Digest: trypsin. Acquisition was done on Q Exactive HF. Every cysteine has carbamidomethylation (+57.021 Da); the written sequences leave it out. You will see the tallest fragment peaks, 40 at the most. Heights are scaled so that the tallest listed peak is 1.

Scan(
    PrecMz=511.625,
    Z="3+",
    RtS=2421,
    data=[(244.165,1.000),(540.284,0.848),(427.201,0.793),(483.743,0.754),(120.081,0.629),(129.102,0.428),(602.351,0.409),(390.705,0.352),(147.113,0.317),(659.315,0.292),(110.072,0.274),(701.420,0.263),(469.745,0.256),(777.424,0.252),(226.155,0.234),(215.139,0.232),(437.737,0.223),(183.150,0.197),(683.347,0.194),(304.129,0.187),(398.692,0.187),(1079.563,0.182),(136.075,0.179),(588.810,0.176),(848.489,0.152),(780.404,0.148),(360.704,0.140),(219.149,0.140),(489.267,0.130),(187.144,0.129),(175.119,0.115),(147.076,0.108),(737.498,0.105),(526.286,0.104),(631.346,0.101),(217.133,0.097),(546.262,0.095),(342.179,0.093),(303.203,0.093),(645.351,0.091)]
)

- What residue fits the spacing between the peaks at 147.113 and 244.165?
  Peak-to-peak difference 97.052; matches proline (P), residue mass 97.053.

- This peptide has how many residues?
  13 amino acid residues.

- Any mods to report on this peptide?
  Modifications to report: none.

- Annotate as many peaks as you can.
  110.072 -> imm H; 120.081 -> imm F; 129.102 -> y1-H2O+; 147.113 -> y1+; 226.155 -> y2-H2O+; 244.165 -> y2+; 398.692 -> b6++; 427.201 -> b7++; 483.743 -> b8++; 540.284 -> b9++; 588.810 -> b10++; 645.351 -> b11++; 659.315 -> b5+; 737.498 -> y7+; 1079.563 -> b9+

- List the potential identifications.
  {"REPFEHGLLPIPK": "confident"}

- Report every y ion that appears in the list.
  y1, y2 and y7.

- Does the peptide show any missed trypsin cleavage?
  1 skipped, after R1.

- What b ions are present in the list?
  b5, b6, b7, b8, b9, b10 and b11.